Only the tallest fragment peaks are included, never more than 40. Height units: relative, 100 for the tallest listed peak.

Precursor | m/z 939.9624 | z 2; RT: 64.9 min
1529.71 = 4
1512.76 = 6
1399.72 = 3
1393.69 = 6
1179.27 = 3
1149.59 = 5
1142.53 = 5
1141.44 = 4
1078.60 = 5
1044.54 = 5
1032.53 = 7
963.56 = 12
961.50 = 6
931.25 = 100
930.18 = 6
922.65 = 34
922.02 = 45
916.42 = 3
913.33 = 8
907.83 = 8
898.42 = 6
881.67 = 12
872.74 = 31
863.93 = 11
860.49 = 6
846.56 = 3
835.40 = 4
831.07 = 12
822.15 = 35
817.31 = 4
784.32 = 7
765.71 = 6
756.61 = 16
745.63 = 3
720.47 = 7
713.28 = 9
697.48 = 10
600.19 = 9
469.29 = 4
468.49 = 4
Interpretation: QIEDMLADKDKEIMTV, probability 0.99
Molecular formula: C79H135N19O29S2
Mass error: -0.6 ppm
Intensity explained: 67%
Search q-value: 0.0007
Protein: Ribosome-recycling factor (frr, Q8A5J0)
Explained peaks:
600.19	b5-NH3
697.48	y12^2
713.28	b6-NH3
720.47	y6
756.61	b13-H2O^2
784.32	b7-NH3
817.31	y7-H2O
822.15	b14-H2O^2
831.07	b14^2
835.40	y7
872.74	b15-H2O^2
881.67	b15^2
898.42	b8-H2O
916.42	b8
931.25	prec-H2O^2
963.56	y8
1044.54	b9
1078.60	y9
1141.44	b10-H2O
1142.53	b10-NH3
1149.59	y10
1393.69	y12
1399.72	b12-NH3
1512.76	b13-NH3
1529.71	b13

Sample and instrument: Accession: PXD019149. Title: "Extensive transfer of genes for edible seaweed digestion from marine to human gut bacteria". Organism: Bacteroides thetaiotaomicron. The sample: strain: 3731. Digestion enzyme: trypsin. Precursors were fragmented using CID; instrument: LTQ Orbitrap Classic. Fragment tolerance: 0.5 m/z.